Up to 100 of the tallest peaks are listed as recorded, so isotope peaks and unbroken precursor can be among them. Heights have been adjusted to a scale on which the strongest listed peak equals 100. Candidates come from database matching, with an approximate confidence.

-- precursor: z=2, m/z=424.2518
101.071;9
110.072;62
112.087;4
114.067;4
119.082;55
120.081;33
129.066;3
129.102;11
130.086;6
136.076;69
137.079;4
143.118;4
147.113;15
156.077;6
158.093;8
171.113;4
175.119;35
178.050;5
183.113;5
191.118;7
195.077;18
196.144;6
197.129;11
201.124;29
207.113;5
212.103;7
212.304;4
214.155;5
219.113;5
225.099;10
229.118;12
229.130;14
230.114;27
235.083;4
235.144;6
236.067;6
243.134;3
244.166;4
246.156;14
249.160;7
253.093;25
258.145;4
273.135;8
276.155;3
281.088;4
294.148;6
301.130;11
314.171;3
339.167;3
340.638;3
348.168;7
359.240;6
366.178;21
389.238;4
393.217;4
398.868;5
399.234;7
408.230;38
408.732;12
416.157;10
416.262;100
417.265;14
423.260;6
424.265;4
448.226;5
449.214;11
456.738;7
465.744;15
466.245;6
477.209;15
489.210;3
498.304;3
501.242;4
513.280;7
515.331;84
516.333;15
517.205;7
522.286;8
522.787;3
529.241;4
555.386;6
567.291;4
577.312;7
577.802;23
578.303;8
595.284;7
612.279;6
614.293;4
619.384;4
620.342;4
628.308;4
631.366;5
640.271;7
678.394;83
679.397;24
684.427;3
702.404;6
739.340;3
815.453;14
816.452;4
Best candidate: VELLVM(+15.99)K [very likely]
Mods: oxidation on M6
Calculated monoisotopic mass: 846.4885 Da
Cleavages seen: 4 of 6
Species: Mus musculus
What each peak is: 147.11 [y1 +K] | 294.15 [y2 +M(+15.99)] | 393.22 [y3 +V] | 619.38 [y5 +LL] | 229.12 [b2 +VE] | 129.10 [y1-H2O] | 130.09 [y1-NH3] | 555.39 [y5-CH4SO] | 684.43 [y6-CH4SO] | 201.12 [a2]

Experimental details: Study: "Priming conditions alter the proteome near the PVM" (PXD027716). The sample derives from Mus musculus. Recorded for this sample: strain: T. gondii ME49 expressing GFP and luciferase; material: bone marrow-derived dendritic cells; treatment: Toxoplasma gondii infection; time: 2 h post-infection. Protease used: trypsin. Fragment spectra were generated by HCD and measured on Q Exactive HF.